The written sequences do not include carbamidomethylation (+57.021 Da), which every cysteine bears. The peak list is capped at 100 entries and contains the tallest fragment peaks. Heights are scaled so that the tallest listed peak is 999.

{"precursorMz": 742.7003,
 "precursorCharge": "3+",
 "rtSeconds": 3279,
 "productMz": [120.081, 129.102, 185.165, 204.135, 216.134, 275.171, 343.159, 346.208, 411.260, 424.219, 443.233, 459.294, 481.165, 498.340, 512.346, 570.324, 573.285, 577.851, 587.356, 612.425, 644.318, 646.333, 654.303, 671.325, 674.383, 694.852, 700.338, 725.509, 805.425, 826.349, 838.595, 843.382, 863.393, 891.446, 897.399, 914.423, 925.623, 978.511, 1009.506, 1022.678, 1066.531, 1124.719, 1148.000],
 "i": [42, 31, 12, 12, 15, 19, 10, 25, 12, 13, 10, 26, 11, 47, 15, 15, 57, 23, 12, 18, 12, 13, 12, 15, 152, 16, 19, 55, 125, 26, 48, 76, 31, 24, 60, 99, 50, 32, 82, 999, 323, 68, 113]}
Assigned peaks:
| m/z | ion |
|---|---|
| 120.081 | imm. F |
| 129.102 | y1-H2O+ |
| 185.165 | a2+ |
| 204.135 | y2+ |
| 275.171 | y3+ |
| 346.208 | y4+ |
| 459.294 | y5+ |
| 570.324 | y6-NH3+ |
| 587.356 | y6+ |
| 654.303 | b7-NH3+ |
| 671.325 | b7+ |
| 674.383 | y7+ |
| 805.425 | y8+ |
| 826.349 | b9-NH3+ |
| 843.382 | b9+ |
| 897.399 | b10-NH3+ |
| 914.423 | b10+ |
| 1009.506 | y10+ |
| 1066.531 | y11+ |
Assignment: LVDTNGAGDAFVGGFMSQLAAGK
Confidence: almost certain, 99%
Lower-ranked matches: none found
Modifications: none
Molecular formula: C97H152N26O32S
Intensity explained: 40%
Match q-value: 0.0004
Source protein: Adenosine kinase (PPAR00522_LOCUS11291, A0A7S0YGI6)

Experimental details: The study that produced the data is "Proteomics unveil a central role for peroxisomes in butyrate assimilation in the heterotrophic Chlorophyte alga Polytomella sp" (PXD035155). Source species: Polytomella sp. SAG 198.80. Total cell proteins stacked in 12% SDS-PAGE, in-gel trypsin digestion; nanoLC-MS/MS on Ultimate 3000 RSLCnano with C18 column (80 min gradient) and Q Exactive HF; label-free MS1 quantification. Experimental condition: strain: SAG 198.80; material: cells; medium: HBP medium with butyrate (1 gC/L); time: exponential growth phase. The peptides come from proteins digested with trypsin. Instrument of acquisition: Q Exactive HF.